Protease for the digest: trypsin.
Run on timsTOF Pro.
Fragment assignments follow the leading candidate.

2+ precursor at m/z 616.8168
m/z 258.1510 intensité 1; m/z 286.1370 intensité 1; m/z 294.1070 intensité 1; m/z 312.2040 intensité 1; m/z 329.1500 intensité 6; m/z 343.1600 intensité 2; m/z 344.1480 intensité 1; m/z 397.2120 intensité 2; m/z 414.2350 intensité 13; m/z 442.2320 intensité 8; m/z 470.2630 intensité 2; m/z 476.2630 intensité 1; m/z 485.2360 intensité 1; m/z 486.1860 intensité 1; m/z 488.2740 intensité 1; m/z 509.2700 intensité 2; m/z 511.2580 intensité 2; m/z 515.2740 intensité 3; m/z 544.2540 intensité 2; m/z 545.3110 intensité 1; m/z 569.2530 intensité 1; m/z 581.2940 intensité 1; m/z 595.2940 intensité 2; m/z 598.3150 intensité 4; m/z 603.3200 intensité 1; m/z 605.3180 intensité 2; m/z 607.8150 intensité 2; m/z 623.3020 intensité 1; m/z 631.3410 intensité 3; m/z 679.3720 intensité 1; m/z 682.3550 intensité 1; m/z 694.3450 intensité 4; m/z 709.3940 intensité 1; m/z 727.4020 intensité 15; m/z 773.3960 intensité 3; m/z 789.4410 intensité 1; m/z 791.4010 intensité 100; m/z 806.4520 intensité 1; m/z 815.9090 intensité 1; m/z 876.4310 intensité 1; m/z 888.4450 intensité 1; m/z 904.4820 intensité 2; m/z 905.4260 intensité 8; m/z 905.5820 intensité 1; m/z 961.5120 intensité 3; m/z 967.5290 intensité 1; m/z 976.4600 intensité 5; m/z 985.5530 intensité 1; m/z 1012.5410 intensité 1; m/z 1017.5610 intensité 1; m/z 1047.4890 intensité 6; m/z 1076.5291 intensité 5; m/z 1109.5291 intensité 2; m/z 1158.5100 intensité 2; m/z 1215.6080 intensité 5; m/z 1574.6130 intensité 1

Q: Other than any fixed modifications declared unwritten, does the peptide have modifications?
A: Modified: yes (oxidation on M10).

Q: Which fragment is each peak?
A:
mz,ion
329.1500,b(4)
397.2120,internal-PALD
414.2350,a(5)
442.2320,b(5)
607.8150,p-H2O²⁺
623.3020,y(5)
694.3450,y(6)
727.4020,y(7)-CH4SO
773.3960,y(7)-H2O
791.4010,y(7)
904.4820,y(8)
961.5120,y(9)
1012.5410,y(10)-CH4SO
1076.5291,y(10)

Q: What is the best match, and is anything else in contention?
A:
1. GVDGIPALDM(ox)TK (confidence 99%)